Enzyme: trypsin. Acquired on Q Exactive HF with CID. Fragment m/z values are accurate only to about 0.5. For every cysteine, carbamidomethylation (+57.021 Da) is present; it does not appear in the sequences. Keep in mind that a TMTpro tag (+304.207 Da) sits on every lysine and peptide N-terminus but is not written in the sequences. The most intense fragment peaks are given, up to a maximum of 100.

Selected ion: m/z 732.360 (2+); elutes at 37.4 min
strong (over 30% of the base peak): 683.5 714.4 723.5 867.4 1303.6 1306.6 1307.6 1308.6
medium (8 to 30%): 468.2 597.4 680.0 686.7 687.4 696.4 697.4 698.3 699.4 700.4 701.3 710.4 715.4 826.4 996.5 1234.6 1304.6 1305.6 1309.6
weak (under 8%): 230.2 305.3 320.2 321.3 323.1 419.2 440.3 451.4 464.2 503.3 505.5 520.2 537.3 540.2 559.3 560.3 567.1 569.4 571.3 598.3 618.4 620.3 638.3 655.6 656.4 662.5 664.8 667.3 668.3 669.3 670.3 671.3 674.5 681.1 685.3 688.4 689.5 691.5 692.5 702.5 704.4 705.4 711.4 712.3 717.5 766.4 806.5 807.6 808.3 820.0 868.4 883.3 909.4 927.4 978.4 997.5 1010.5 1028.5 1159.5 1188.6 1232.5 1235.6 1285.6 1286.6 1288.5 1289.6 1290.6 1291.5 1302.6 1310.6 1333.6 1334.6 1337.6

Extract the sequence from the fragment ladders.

Taking the precursor at m/z 732.360 with its charge of 2+, we get a neutral mass of 1462.705 Da.

y ions: C-terminus first, starting mass water plus a proton (19.018):
y? 537.3: +518.3 = a gap that this step does not resolve
y? 638.3: +101.0 = T
y? 766.4: +128.1 = Q
y? 867.4: +101.0 = T
y? 996.5: +129.1 = E
How far from the last y ion to MH+? 467.2 = Y with the terminal +304.21

b series, N-terminal end first, starting from the mass of a proton (1.007):
b1 468.2: +467.2 = Y with the terminal +304.21
b2 597.4: +129.2 = E
b3 698.3: +100.9 = T
b4 826.4: +128.1 = Q
b5 927.4: +101.0 = T
b6 1028.5: +101.1 = T
b7 1188.6: +160.1 = C(+57.02)
Last b ion to whole peptide (MH+, less water): 257.1 = a mass that would fit A + W, or C(+57.02) + P, or E + Q, or R + T

Combined: YETQTTC(257.1 Da). These steps give only the mass of each gap.

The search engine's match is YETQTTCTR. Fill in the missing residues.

Gap 257.1 -> TR (257.149)
Whole peptide: calculated 1462.705 Da, measured 1462.705.

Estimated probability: 99%
Annotated peaks:
mz,ion
723.5,precursor-H2O²⁺
867.4,y7
996.5,y8
597.4,b2
468.2,b1
826.4,b4
698.3,b3
638.3,y5
1028.5,b6
927.4,b5
766.4,y6
440.3,a1
419.2,y3-NH3
1010.5,b6-H2O
1188.6,b7
537.3,y4
997.5,y8 isotope
620.3,y5-H2O
670.3,a3
868.4,y7 isotope
909.4,b5-H2O
520.2,y4-NH3
598.3,b2 isotope
978.4,y8-H2O